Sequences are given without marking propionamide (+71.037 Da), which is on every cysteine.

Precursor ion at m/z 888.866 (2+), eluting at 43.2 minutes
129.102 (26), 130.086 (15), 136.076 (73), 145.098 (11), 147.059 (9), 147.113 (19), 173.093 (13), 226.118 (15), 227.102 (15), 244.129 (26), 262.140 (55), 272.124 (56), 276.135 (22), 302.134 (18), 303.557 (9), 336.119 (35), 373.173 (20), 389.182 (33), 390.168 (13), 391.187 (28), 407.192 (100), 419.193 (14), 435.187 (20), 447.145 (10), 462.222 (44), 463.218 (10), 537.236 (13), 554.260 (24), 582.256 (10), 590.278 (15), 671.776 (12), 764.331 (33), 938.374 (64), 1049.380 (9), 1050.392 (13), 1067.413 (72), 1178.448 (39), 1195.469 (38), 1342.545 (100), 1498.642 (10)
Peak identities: y1 +K 147.113, y2 +D 262.140, y3 +E 391.187, y4 +A 462.222, y5 +Q 590.278, y6 +C 764.331, y7 +C 938.374, y8 +E 1067.413, y9 +Q 1195.469, y10 +F 1342.545, y10++ 671.776, y12 +GV 1498.642, b3 +YN[Deamidated]G 336.119, b4 +V 435.187, b5 +F 582.256, y1-H2O 129.102, y1-NH3 130.086, y2-H2O 244.129, y3-H2O 373.173, y8-NH3 1050.392, y9-NH3 1178.448, a4 407.192, a5 554.260, internal N[Deamidated]GV 272.124, internal FQ 276.135, internal N[Deamidated]GVF 419.193, immonium Y 136.076
Candidate: YN[Deamidated]GVFQECCQAEDK
Assignment confidence: almost certain, 98%
Runners-up: n/a
PTMs: deamidation on N2
Formula: C74H109N19O28S2
Share of listed intensity explained: 85%
Bond coverage: 12 of 13
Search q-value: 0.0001
From protein: Albumin (ALB, P02769)
Protein positions: 184-197
Stretches of unproven order: Y1-N2

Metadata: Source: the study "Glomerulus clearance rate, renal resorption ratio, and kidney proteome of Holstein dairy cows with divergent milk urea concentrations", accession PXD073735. The sample was obtained from Bos taurus. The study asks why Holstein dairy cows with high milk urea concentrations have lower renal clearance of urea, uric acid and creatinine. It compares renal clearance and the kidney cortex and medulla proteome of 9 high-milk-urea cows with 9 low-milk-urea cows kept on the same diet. The sample: strain: German Holstein; material: kidney cortex and medulla; medium: total mixed ration, 15% crude protein. Cleaved with trypsin. Mass spectrometer used: Q Exactive HF.